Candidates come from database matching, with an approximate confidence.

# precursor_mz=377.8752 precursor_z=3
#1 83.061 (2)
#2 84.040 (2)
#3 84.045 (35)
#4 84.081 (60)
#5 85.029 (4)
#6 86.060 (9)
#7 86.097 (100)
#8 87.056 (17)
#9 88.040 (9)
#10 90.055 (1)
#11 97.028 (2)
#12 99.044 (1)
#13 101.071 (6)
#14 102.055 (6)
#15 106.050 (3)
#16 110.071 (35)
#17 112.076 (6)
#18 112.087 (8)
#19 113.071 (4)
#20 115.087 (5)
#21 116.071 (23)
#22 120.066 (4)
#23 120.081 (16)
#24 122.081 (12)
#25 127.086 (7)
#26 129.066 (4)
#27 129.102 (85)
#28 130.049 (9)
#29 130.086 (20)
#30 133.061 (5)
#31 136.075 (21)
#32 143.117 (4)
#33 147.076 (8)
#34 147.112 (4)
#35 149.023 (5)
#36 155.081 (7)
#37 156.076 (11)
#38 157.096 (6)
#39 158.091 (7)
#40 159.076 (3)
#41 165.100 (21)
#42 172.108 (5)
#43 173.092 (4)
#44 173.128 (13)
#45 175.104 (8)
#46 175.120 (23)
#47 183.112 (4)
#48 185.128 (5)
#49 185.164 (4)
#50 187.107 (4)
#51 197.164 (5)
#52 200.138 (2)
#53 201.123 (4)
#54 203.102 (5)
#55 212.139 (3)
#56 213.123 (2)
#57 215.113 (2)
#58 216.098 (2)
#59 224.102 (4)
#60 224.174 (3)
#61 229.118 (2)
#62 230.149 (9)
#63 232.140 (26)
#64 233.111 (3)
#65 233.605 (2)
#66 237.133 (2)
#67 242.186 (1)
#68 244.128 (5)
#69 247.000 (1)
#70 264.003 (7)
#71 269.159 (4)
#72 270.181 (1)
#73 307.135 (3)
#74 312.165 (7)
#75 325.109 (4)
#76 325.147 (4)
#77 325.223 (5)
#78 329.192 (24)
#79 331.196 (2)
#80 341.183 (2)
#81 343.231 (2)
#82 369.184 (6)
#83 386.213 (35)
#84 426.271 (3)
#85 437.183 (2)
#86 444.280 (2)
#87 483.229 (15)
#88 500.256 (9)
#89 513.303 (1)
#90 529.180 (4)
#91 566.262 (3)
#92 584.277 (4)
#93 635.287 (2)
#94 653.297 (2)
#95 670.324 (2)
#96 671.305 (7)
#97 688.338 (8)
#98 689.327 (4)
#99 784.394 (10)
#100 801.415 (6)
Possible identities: {"TTKLSTNGPGR": "high, 99%"}
PTMs: none | Molecular formula: C46H82N16O17 | Explained intensity: 45% | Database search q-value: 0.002 | Observed mass: 1130.604 Da | Cleavage: one end was not made by the enzyme
Marked peaks: [(84.081, "K-NH3 immonium"), (86.097, "L/I immonium"), (87.056, "N immonium"), (112.087, "R-NH3 immonium"), (157.096, "b3-H2O^2"), (158.091, "y1-NH3"), (165.100, "y3^2"), (175.120, "y1"), (203.102, "b2"), (215.113, "y2-NH3"), (232.140, "y2"), (312.165, "y3-NH3"), (325.223, "internal TKL-H2O"), (329.192, "y3"), (331.196, "b3"), (343.231, "internal TKL"), (369.184, "y4-NH3"), (386.213, "y4"), (426.271, "b4-H2O"), (444.280, "b4"), (483.229, "y5-NH3"), (500.256, "y5"), (513.303, "b5-H2O"), (584.277, "y6-NH3"), (670.324, "y7-H2O"), (671.305, "y7-NH3"), (688.338, "y7"), (784.394, "y8-NH3"), (801.415, "y8")]

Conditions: The sample is from Aspergillus niger. Colony section proteins digested with trypsin; peptides analysed by LC-MS/MS on a Q Exactive. Sample conditions: extract: tryptic peptides. The protease used was trypsin. The peptides were measured on Q Exactive.